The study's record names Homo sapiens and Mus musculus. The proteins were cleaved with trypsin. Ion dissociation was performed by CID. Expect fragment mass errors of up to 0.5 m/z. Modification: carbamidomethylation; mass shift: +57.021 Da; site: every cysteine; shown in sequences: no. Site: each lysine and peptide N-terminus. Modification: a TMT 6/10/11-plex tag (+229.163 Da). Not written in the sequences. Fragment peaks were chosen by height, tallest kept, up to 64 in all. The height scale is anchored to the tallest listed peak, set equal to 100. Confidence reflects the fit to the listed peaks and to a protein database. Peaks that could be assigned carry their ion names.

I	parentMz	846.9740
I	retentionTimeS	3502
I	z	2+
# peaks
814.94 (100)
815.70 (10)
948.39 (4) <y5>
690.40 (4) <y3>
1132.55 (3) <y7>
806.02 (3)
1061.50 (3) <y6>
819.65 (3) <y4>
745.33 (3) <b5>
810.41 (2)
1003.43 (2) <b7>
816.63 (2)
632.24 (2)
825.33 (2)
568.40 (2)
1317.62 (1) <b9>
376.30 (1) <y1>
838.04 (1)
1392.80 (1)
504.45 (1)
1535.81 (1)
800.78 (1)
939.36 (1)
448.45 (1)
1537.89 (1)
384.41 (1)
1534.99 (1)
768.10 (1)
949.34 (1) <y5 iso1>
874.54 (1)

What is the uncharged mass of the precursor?
With 1.00728 as the proton mass, (m/z − 1.00728) × 2 = 1691.933 Da.

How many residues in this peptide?
10 residues long.

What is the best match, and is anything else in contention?
AM(ox)LAIEEWQK
Reliability: 99%

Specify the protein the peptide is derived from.
EH domain-binding protein 1-like protein 1 (Ehbp1l1, Q99MS7, Mus musculus), residues 1640 to 1649.

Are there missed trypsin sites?
Zero missed sites.

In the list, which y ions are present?
y1, y3, y4, y5, y6 and y7.